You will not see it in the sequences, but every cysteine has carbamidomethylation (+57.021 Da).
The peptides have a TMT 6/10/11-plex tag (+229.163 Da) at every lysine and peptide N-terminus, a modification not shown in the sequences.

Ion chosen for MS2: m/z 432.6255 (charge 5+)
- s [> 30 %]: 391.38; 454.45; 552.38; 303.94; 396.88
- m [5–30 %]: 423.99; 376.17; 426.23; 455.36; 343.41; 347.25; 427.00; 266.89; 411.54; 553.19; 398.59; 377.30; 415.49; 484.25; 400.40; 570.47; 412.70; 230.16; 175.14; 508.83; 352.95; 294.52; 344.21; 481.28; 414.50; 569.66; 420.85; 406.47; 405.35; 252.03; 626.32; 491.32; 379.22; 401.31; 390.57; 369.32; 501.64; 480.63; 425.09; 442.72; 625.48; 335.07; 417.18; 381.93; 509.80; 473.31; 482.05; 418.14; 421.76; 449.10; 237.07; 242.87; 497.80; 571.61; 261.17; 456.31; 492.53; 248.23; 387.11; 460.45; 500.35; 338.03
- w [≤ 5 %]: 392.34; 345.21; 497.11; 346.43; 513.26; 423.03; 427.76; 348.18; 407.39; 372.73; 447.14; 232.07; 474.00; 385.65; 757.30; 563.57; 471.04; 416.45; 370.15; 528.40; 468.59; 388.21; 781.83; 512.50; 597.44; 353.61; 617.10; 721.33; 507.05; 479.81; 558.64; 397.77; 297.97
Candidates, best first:
#1 KGHQFSCVCLHGDR (good)
Mods: only the fixed ones | Formula: C86[13C]8H149N27[15N]2O25S2 | Theoretical neutral mass: 2158.0930 Da | Precursor error: -0.9 ppm | Share of listed intensity explained: 20% | Source protein: ATP-dependent RNA helicase DDX1 (DDX1, Q92499) | Residues: 536-549 | Taxon: Homo sapiens | Measured neutral mass: 2158.091 Da | Residues the ladder does not order: G2-H3, Q4-F5, C7-V8, G12-D13
Labelled peaks:
y1: 175.14
y3: 347.25
y4: 484.25
y5: 597.44
y6: 757.30
y8++: 508.83
y9++: 552.38
b1++: 294.52
b3++: 391.38

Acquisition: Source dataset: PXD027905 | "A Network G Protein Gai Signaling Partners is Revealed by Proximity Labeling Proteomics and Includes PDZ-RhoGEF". The sample originates from Homo sapiens. The peptides come from proteins digested with trypsin. Measured on Orbitrap Fusion (CID). Expect fragment mass errors of up to 0.5 m/z.